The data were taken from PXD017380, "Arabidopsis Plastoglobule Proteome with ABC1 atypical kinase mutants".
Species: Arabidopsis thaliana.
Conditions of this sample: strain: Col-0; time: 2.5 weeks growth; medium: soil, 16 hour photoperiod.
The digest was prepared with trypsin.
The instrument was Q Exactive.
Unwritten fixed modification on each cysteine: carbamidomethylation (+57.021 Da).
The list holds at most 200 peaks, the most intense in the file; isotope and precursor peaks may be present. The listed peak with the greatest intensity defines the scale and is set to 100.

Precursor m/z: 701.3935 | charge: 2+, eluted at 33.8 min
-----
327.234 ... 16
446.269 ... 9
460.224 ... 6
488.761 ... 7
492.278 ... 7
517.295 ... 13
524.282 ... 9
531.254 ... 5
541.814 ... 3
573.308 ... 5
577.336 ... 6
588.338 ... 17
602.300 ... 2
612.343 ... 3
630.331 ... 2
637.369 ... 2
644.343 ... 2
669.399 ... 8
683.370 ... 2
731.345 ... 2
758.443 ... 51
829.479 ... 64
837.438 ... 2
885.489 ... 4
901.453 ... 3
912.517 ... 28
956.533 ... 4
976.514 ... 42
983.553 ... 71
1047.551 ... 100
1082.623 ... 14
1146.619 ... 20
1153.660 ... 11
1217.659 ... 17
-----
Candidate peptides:
#1 LAAVAM(+15.99)AGLAAEGLK, 99%
Elemental formula: C61H108N16O19S | Theoretical neutral mass: 1400.7697 Da | Precursor error: +1.9 ppm | Share of listed intensity explained: 89% | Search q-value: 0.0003 | Order not fixed by the main ion series: L1-A2, G8-L9, E12-K15
Interpreted peaks: y10++ at 488.761, y11-CH4SO++ at 492.278, y5 at 517.295, y11++ at 524.282, b6 at 573.308, y6 at 588.338, b8-CH4SO at 637.369, b7 at 644.343, p-CH4SO++ at 669.399, y8 at 758.443, y9 at 829.479, b10 at 885.489, y10-CH4SO at 912.517, b11 at 956.533, y10 at 976.514, y11-CH4SO at 983.553, y11 at 1047.551, y12-CH4SO at 1082.623, y12 at 1146.619, y13-CH4SO at 1153.660, y13 at 1217.659